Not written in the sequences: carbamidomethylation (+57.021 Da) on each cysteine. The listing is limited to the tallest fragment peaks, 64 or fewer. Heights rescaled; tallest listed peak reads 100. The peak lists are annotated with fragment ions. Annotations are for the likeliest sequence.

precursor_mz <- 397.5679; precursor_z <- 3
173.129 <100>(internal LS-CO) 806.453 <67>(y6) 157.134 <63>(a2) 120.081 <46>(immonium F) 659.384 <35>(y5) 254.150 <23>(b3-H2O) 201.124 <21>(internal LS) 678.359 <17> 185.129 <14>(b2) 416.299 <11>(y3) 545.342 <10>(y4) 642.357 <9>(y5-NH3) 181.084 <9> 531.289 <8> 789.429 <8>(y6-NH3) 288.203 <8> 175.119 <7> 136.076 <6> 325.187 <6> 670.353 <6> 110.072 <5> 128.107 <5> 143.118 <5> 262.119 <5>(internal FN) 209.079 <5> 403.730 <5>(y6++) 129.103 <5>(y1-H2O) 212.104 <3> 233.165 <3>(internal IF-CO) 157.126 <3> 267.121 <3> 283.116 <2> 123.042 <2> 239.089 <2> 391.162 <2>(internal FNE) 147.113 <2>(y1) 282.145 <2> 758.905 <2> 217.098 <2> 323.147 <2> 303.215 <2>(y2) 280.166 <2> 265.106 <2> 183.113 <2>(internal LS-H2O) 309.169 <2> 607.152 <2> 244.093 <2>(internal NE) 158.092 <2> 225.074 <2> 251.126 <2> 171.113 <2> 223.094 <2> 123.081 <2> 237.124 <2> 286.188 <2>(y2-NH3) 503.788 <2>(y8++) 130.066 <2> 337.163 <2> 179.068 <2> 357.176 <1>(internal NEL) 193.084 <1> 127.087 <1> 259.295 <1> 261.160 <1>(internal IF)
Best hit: ALSIFNELRK (0.99)
Modified residues: none | Calculated mass: 1189.6819 Da | Explained intensity: 76% | Bond coverage: 7 of 9 | From protein: Cell division cycle protein 23 homolog (CDC23, Q9UJX2) | Position in protein: 282-291

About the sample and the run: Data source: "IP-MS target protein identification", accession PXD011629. Experimental condition: material: SDS-PAGE gel band of immunoprecipitate; treatment: immunoprecipitation with monoclonal antibody; extract: antibody pull-down, in-gel digest. Digestion of the proteins employed trypsin. How were the ions fragmented? By HCD.